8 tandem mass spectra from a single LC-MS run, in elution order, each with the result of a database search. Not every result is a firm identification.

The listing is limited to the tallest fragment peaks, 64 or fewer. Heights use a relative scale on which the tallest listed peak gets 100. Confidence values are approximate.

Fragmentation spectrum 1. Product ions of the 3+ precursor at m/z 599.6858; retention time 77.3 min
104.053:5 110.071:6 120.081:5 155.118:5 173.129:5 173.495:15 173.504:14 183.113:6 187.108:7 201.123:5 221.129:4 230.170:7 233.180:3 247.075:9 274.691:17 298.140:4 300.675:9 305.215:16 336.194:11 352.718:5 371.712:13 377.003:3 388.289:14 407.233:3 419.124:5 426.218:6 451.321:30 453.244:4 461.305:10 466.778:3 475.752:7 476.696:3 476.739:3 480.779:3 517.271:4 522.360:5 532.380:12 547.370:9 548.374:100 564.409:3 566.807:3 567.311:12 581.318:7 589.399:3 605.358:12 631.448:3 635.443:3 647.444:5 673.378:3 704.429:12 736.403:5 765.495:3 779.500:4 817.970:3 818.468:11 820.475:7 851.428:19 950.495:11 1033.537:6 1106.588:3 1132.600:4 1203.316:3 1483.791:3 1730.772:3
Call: VK[TMTpro]GDMDVTVPK[TMTpro] - near certain, 99%
Fragment annotation:
104.053 5 imm M
110.071 6 none
120.081 5 none
155.118 5 none
173.129 5 none
173.495 15 none
173.504 14 none
183.113 6 none
187.108 7 none
201.123 5 none
221.129 4 none
230.170 7 none
233.180 3 none
247.075 9 none
274.691 17 y2²⁺
298.140 4 none
300.675 9 none
305.215 16 tag ion
336.194 11 none
352.718 5 b4²⁺
371.712 13 none
377.003 3 none
388.289 14 none
407.233 3 none
419.124 5 GDMD internal
426.218 6 none
451.321 30 y1
453.244 4 none
461.305 10 none
466.778 3 none
475.752 7 b6²⁺
476.696 3 none
476.739 3 none
480.779 3 none
517.271 4 none
522.360 5 none
532.380 12 b2
547.370 9 none
548.374 100 y2
564.409 3 none
566.807 3 b8-H2O²⁺
567.311 12 none
581.318 7 none
589.399 3 b3
605.358 12 K[TMTpro]GD internal
631.448 3 none
635.443 3 none
647.444 5 y3
673.378 3 none
704.429 12 b4
736.403 5 K[TMTpro]GDM internal
765.495 3 none
779.500 4 none
817.970 3 none
818.468 11 none
820.475 7 none
851.428 19 none
950.495 11 b6
1033.537 6 none
1106.588 3 none
1132.600 4 b8-H2O
1203.316 3 none
1483.791 3 none
1730.772 3 none

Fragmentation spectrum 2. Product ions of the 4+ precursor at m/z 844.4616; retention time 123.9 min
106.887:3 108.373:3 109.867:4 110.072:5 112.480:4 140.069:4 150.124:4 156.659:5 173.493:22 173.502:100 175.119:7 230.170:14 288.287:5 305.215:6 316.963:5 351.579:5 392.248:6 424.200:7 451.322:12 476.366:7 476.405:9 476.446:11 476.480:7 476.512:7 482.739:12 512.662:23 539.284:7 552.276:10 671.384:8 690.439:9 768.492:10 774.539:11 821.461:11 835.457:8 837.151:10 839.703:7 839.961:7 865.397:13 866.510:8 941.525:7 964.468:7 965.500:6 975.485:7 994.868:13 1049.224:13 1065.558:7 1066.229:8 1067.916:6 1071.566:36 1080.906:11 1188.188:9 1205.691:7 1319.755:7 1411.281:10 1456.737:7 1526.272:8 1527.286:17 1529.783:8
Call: [TMTpro]-SC[Carbamidomethyl]PSEVLVC[Carbamidomethyl]TTSPDRPGPPTRPLIK[TMTpro] as its M+2 isotope - very likely, 90%
Fragment annotation:
106.887 3 none
108.373 3 none
109.867 4 none
110.072 5 none
112.480 4 none
140.069 4 none
150.124 4 none
156.659 5 none
173.493 22 none
173.502 100 none
175.119 7 none
230.170 14 none
288.287 5 none
305.215 6 tag ion
316.963 5 none
351.579 5 none
392.248 6 b1
424.200 7 none
451.322 12 y1
476.366 7 none
476.405 9 none
476.446 11 none
476.480 7 none
476.512 7 none
482.739 12 none
512.662 23 y11³⁺
539.284 7 none
552.276 10 b2
671.384 8 none
690.439 9 y10²⁺
768.492 10 y11²⁺
774.539 11 y4
821.461 11 none
835.457 8 none
837.151 10 none
839.703 7 precursor-NH3⁴⁺
839.961 7 none
865.397 13 b5
866.510 8 none
941.525 7 none
964.468 7 b6
965.500 6 none
975.485 7 none
994.868 13 none
1049.224 13 none
1065.558 7 none
1066.229 8 none
1067.916 6 none
1071.566 36 none
1080.906 11 none
1188.188 9 none
1205.691 7 none
1319.755 7 none
1411.281 10 y23²⁺
1456.737 7 none
1526.272 8 none
1527.286 17 none
1529.783 8 none

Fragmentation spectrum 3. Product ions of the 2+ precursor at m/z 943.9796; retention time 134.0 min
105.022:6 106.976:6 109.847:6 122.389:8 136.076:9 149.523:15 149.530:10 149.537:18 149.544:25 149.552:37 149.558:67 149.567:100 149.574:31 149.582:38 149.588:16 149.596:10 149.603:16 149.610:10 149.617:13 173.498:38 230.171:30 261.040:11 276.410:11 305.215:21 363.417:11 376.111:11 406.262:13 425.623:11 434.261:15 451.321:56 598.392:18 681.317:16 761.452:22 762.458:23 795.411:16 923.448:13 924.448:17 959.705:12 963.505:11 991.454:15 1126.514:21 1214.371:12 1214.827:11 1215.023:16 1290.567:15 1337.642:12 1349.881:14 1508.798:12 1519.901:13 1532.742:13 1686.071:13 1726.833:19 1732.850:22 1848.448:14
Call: [TMTpro]-EC[Carbamidomethyl]SLESDYFK[TMTpro] as its M+1 isotope - near certain, 99%
Fragment annotation:
105.022 6 none
106.976 6 none
109.847 6 none
122.389 8 none
136.076 9 imm Y
149.523 15 none
149.530 10 none
149.537 18 none
149.544 25 none
149.552 37 none
149.558 67 none
149.567 100 none
149.574 31 none
149.582 38 none
149.588 16 none
149.596 10 none
149.603 16 none
149.610 10 none
149.617 13 none
173.498 38 none
230.171 30 none
261.040 11 none
276.410 11 none
305.215 21 tag ion
363.417 11 none
376.111 11 none
406.262 13 a1
425.623 11 none
434.261 15 b1
451.321 56 y1
598.392 18 y2
681.317 16 b3
761.452 22 y3
762.458 23 y3 iso1
795.411 16 none
923.448 13 b5
924.448 17 b5 iso1
959.705 12 none
963.505 11 y5
991.454 15 none
1126.514 21 none
1214.371 12 none
1214.827 11 none
1215.023 16 none
1290.567 15 none
1337.642 12 none
1349.881 14 none
1508.798 12 none
1519.901 13 none
1532.742 13 none
1686.071 13 none
1726.833 19 none
1732.850 22 none
1848.448 14 none

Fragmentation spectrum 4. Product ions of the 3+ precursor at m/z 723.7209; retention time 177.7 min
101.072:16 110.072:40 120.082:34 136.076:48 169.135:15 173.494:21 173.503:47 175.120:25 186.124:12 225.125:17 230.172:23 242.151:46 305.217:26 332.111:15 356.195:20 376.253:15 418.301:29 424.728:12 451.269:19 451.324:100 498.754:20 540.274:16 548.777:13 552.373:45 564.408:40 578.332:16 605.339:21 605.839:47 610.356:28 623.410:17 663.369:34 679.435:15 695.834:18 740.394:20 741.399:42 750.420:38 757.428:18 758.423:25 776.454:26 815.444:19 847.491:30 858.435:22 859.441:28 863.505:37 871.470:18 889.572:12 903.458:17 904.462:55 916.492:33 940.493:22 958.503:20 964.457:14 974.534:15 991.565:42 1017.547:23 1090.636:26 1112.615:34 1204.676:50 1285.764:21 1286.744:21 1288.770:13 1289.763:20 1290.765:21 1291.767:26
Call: [TMTpro]-FSAFGGSPPVTGPGSASALR as its M+2 isotope - near certain, 99%
Fragment annotation:
101.072 16 none
110.072 40 none
120.082 34 imm F
136.076 48 none
169.135 15 none
173.494 21 none
173.503 47 none
175.120 25 y1
186.124 12 none
225.125 17 none
230.172 23 none
242.151 46 none
305.217 26 tag ion
332.111 15 none
356.195 20 none
376.253 15 none
418.301 29 none
424.728 12 none
451.269 19 none
451.324 100 none
498.754 20 none
540.274 16 none
548.777 13 none
552.373 45 none
564.408 40 none
578.332 16 none
605.339 21 y13²⁺
605.839 47 y13²⁺ iso1
610.356 28 b3
623.410 17 none
663.369 34 none
679.435 15 none
695.834 18 none
740.394 20 none
741.399 42 y8-NH3
750.420 38 none
757.428 18 b4
758.423 25 y8
776.454 26 none
815.444 19 y9
847.491 30 none
858.435 22 none
859.441 28 none
863.505 37 none
871.470 18 b6
889.572 12 none
903.458 17 none
904.462 55 none
916.492 33 y10
940.493 22 b7-H2O
958.503 20 b7
964.457 14 none
974.534 15 none
991.565 42 none
1017.547 23 none
1090.636 26 none
1112.615 34 y12
1204.676 50 none
1285.764 21 none
1286.744 21 none
1288.770 13 none
1289.763 20 none
1290.765 21 none
1291.767 26 none

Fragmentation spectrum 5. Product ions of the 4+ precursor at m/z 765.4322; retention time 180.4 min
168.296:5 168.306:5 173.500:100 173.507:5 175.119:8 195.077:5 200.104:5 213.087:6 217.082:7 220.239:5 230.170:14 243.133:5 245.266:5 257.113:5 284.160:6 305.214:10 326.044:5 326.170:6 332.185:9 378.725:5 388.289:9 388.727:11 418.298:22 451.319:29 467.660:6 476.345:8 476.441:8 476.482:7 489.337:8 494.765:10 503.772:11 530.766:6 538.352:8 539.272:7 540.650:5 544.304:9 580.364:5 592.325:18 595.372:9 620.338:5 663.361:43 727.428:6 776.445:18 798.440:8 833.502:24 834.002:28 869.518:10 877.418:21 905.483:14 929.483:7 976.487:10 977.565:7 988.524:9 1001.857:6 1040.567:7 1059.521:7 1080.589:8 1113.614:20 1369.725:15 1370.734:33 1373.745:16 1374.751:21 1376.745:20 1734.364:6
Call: [TMTpro]-GTEAIETVSEAPLK[TMTpro]VEEAGSK[TMTpro] as its M+1 isotope - very likely, 90%
Fragment annotation:
168.296 5 none
168.306 5 none
173.500 100 none
173.507 5 none
175.119 8 none
195.077 5 none
200.104 5 none
213.087 6 none
217.082 7 none
220.239 5 none
230.170 14 none
243.133 5 none
245.266 5 none
257.113 5 none
284.160 6 none
305.214 10 tag ion
326.044 5 none
326.170 6 none
332.185 9 none
378.725 5 none
388.289 9 none
388.727 11 none
418.298 22 none
451.319 29 y1
467.660 6 none
476.345 8 none
476.441 8 none
476.482 7 none
489.337 8 none
494.765 10 none
503.772 11 y7-NH3²⁺
530.766 6 none
538.352 8 y2
539.272 7 none
540.650 5 none
544.304 9 none
580.364 5 none
592.325 18 b3
595.372 9 y3
620.338 5 none
663.361 43 b4
727.428 6 none
776.445 18 b5
798.440 8 none
833.502 24 y10²⁺
834.002 28 y10²⁺ iso1
869.518 10 none
877.418 21 none
905.483 14 b6
929.483 7 none
976.487 10 none
977.565 7 none
988.524 9 b7-H2O
1001.857 6 none
1040.567 7 none
1059.521 7 none
1080.589 8 none
1113.614 20 none
1369.725 15 none
1370.734 33 none
1373.745 16 none
1374.751 21 none
1376.745 20 none
1734.364 6 none

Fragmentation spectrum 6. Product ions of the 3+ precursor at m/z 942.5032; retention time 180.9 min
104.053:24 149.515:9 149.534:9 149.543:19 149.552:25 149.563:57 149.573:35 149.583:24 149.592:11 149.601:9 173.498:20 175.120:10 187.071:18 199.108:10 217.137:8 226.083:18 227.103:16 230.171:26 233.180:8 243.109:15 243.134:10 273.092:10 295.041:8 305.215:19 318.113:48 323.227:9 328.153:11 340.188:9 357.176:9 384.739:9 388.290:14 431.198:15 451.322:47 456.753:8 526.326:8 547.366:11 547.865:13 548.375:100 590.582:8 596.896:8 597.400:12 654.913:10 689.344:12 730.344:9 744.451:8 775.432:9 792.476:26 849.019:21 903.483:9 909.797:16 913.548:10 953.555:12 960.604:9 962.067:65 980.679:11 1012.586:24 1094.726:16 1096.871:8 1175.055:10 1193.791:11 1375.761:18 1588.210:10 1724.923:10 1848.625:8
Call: DAMLENQTPELFQDVNK[TMTpro]PK[TMTpro] - near certain, 99%
Fragment annotation:
104.053 24 imm M
149.515 9 none
149.534 9 none
149.543 19 none
149.552 25 none
149.563 57 none
149.573 35 none
149.583 24 none
149.592 11 none
149.601 9 none
173.498 20 none
175.120 10 none
187.071 18 b2
199.108 10 TP internal
217.137 8 none
226.083 18 none
227.103 16 PE internal
230.171 26 none
233.180 8 none
243.109 15 NQ internal
243.134 10 LE internal
273.092 10 none
295.041 8 none
305.215 19 tag ion
318.113 48 b3
323.227 9 none
328.153 11 TPE internal
340.188 9 PEL internal
357.176 9 LEN internal
384.739 9 none
388.290 14 none
431.198 15 b4
451.322 47 y1
456.753 8 none
526.326 8 none
547.366 11 none
547.865 13 y4²⁺
548.375 100 y2
590.582 8 none
596.896 8 none
597.400 12 y5²⁺
654.913 10 y6²⁺
689.344 12 none
730.344 9 PELFQD internal
744.451 8 none
775.432 9 none
792.476 26 y8²⁺
849.019 21 y9²⁺
903.483 9 none
909.797 16 none
913.548 10 y10²⁺
953.555 12 y11-NH3²⁺
960.604 9 none
962.067 65 y11²⁺
980.679 11 y3
1012.586 24 y12²⁺
1094.726 16 y4
1096.871 8 none
1175.055 10 none
1193.791 11 y5
1375.761 18 none
1588.210 10 none
1724.923 10 none
1848.625 8 none

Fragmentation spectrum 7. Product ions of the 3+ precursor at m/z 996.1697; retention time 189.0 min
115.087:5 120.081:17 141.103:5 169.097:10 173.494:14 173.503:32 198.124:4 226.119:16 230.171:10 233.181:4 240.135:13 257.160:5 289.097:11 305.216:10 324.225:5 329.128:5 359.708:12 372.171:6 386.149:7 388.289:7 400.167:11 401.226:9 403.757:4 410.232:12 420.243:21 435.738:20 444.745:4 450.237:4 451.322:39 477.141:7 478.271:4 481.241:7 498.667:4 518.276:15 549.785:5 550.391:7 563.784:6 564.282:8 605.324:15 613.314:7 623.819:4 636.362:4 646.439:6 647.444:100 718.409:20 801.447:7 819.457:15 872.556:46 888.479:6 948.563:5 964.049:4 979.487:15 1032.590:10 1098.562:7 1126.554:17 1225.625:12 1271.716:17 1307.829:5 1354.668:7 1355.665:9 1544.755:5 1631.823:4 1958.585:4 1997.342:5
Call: [TMTpro]-N[Deamidated]GQITC[Carbamidomethyl]FVEAC[Carbamidomethyl]QPAAC[Carbamidomethyl]PQPVK[TMTpro] as its M+2 isotope - very likely, 85%; other - long shot, 15%
Fragment annotation:
115.087 5 none
120.081 17 imm F
141.103 5 PA-CO internal
169.097 10 PA internal
173.494 14 none
173.503 32 none
198.124 4 QP-CO internal
226.119 16 QP internal
230.171 10 none
233.181 4 none
240.135 13 PAA internal
257.160 5 none
289.097 11 C[Carbamidomethyl]Q internal
305.216 10 tag ion
324.225 5 y3²⁺
329.128 5 AC[Carbamidomethyl]P internal
359.708 12 none
372.171 6 none
386.149 7 C[Carbamidomethyl]QP internal
388.289 7 none
400.167 11 PAAC[Carbamidomethyl] internal
401.226 9 none
403.757 4 none
410.232 12 none
420.243 21 b1
435.738 20 none
444.745 4 none
450.237 4 none
451.322 39 y1
477.141 7 none
478.271 4 none
481.241 7 none
498.667 4 none
518.276 15 none
549.785 5 none
550.391 7 y2
563.784 6 none
564.282 8 none
605.324 15 b3
613.314 7 none
623.819 4 none
636.362 4 y9²⁺
646.439 6 none
647.444 100 y3
718.409 20 b4
801.447 7 b5-H2O
819.457 15 b5
872.556 46 y5
888.479 6 none
948.563 5 none
964.049 4 none
979.487 15 b6
1032.590 10 y6
1098.562 7 a7
1126.554 17 b7
1225.625 12 b8
1271.716 17 y9
1307.829 5 none
1354.668 7 b9
1355.665 9 b9 iso1
1544.755 5 none
1631.823 4 none
1958.585 4 none
1997.342 5 none

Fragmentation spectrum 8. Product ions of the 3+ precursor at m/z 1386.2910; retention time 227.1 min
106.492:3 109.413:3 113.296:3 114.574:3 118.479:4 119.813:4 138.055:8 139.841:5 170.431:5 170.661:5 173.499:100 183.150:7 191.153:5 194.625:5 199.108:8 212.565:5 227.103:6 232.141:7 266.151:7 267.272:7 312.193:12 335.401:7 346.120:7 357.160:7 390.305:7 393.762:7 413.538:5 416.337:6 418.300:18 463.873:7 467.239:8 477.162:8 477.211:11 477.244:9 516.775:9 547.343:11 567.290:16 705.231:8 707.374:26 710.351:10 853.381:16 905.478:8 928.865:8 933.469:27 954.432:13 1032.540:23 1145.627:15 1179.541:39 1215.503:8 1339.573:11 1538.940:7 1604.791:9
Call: [TMTpro]-IEC[Carbamidomethyl]PEVLNC[Carbamidomethyl]ANPITPTGEC[Carbamidomethyl]C[Carbamidomethyl]PVC[Carbamidomethyl]PQTGGGDTSFGR as its M+2 isotope - likely, 80%; [TMTpro]-IEC[Carbamidomethyl]PEVLNC[Carbamidomethyl]AN[Deamidated]PITPTGEC[Carbamidomethyl]C[Carbamidomethyl]PVC[Carbamidomethyl]PQTGGGDTSFGR as its M+1 isotope - long shot, 10%
The extra dalton could be deamidation or an isotope peak.
Fragment annotation (best match):
106.492 3 none
109.413 3 none
113.296 3 none
114.574 3 none
118.479 4 none
119.813 4 none
138.055 8 none
139.841 5 none
170.431 5 none
170.661 5 none
173.499 100 none
183.150 7 none
191.153 5 none
194.625 5 none
199.108 8 TP internal
212.565 5 none
227.103 6 PE internal
232.141 7 y2
266.151 7 none
267.272 7 none
312.193 12 PIT internal
335.401 7 none
346.120 7 NC[Carbamidomethyl]A internal
357.160 7 C[Carbamidomethyl]PV internal
390.305 7 a1
393.762 7 none
413.538 5 none
416.337 6 none
418.300 18 b1
463.873 7 none
467.239 8 none
477.162 8 none
477.211 11 none
477.244 9 none
516.775 9 none
547.343 11 b2
567.290 16 y5
705.231 8 PTGEC[Carbamidomethyl]C[Carbamidomethyl] internal
707.374 26 b3
710.351 10 none
853.381 16 y9
905.478 8 a5
928.865 8 none
933.469 27 b5
954.432 13 y10
1032.540 23 b6
1145.627 15 b7
1179.541 39 y12
1215.503 8 none
1339.573 11 y13
1538.940 7 none
1604.791 9 b11

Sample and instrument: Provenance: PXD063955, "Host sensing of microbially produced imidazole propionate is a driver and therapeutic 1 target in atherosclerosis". The sample derives from Mus musculus. Proteins were digested with trypsin. MS instrument: Orbitrap Fusion | fragmentation: HCD.